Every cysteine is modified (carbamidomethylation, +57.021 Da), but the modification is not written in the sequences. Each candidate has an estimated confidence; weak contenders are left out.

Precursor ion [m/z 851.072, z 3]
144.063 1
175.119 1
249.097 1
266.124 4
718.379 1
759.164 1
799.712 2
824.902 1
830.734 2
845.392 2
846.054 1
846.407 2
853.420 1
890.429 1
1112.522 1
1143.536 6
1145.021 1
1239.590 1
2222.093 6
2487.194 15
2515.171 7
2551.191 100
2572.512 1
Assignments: -
Peptide: unknown

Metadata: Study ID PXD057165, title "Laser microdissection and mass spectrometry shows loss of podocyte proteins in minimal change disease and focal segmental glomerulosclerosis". The biological material was derived from Homo sapiens. Conditions of this sample: material: kidney glomeruli (laser-microdissected, FFPE biopsy); clinical group: primary focal segmental glomerulosclerosis. Enzyme used for proteolysis: trypsin. Run on Q Exactive.